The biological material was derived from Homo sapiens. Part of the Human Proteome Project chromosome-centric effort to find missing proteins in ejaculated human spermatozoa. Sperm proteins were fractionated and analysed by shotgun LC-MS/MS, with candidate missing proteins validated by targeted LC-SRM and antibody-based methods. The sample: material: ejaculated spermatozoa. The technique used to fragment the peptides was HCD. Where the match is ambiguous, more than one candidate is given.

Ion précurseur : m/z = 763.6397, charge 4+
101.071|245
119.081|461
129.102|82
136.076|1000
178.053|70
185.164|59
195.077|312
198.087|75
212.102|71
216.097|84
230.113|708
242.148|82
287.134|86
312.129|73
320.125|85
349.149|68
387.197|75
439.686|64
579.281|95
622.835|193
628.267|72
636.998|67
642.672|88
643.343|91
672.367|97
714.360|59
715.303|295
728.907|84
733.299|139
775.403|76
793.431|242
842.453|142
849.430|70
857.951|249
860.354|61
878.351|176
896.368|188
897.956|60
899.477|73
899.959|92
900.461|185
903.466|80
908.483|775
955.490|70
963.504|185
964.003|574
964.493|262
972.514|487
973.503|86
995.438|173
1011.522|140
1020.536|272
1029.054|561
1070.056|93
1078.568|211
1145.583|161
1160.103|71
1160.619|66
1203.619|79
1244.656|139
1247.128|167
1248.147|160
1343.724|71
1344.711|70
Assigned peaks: 775.403 y6; 903.466 y7; 1145.583 y9; 1244.656 y10; 622.835 y10^2+; 1343.724 y11; 672.367 y11^2+; 728.907 y12^2+; 793.431 y13^2+; 857.951 y14^2+; 908.483 y15^2+; 972.514 y16^2+; 1029.054 y17^2+; 1078.568 y18^2+; 1160.103 y19^2+; 1203.619 y20^2+; 1247.128 y21^2+; 230.113 b2; 287.134 b3; 733.299 b8; 896.368 b9; 995.438 b10; 849.430 y14-17^2+; 899.477 y15-18^2+; 899.959 y15-17^2+; 963.504 y16-18^2+; 964.003 y16-17^2+; 1020.536 y17-17^2+; 1070.056 y18-17^2+; 212.102 b2-18; 628.267 b7-18; 715.303 b8-18; 878.351 b9-18; 198.087 SQ-18 internal; 216.097 SQ internal; 242.148 LQ internal; 387.197 RET internal; 101.071 imm Q; 136.076 imm Y; 900.461 y15-17^2+ 13C
Best match: TQGGSQSSYVLQTEELVVNKQQRETKN (0.99)
Formula: C127H211N39O48 | Error: +0.9 ppm | Share of listed intensity explained: 76% | Bonds covered: 17 of 26 | Protein's organism: Homo sapiens | Residues the ladder does not order: T1-Q2, G4-Q6, N19-K20, Q22-N27